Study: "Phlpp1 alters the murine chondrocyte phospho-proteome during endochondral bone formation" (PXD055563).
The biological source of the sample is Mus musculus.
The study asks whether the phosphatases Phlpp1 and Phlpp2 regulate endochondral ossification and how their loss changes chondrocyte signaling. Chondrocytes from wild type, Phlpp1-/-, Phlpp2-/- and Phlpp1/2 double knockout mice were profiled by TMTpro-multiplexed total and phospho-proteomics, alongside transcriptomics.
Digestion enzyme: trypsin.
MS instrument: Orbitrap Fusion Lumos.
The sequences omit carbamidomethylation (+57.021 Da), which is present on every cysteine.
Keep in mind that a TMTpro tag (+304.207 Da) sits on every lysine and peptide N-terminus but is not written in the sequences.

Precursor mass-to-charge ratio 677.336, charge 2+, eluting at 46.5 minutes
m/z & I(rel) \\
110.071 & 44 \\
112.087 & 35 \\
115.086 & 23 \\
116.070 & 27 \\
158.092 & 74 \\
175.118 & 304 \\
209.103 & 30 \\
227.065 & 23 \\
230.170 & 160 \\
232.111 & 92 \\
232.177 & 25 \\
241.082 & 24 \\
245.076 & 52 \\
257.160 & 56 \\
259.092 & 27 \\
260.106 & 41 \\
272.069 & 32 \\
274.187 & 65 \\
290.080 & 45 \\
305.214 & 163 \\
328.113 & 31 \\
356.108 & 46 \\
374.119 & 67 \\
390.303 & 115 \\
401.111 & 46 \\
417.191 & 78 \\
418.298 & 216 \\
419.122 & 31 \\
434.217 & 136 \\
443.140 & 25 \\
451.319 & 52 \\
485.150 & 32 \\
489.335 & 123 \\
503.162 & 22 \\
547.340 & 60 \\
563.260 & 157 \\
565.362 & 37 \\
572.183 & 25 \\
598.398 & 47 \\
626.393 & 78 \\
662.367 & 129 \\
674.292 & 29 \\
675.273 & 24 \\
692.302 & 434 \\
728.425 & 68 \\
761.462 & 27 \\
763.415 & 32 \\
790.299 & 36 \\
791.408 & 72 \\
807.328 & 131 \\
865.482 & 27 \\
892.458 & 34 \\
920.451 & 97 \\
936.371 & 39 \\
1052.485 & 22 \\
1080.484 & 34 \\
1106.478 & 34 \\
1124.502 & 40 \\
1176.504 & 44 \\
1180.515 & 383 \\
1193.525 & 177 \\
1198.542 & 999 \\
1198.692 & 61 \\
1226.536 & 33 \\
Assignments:
112.087,immonium R-NH3
158.092,y1-NH3
175.118,y1
257.160,y2-NH3
274.187,y2
305.214,tag ion
356.108,int. EDE-H2O
374.119,int. EDE
390.303,a1
401.111,int. EEC-H2O
417.191,y3-NH3
418.298,b1
419.122,int. EEC
434.217,y3
503.162,int. EDEE
547.340,b2
563.260,y4
662.367,b3
674.292,y5-H2O
675.273,y5-NH3
692.302,y5
763.415,a4
790.299,y6-NH3
791.408,b4
807.328,y6
892.458,a5
920.451,b5
936.371,y7
1052.485,a6
1080.484,b6
Best hit: IEDEECVR (prob. 0.99)
Chemical formula: C49[13C]7H93N13[15N]2O21S | Monoisotopic mass: 1352.6567 Da | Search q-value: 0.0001 | Source protein: Parafibromin (Cdc73, Q8JZM7) | Protein positions: 140-147 | Measured neutral mass: 1352.657 Da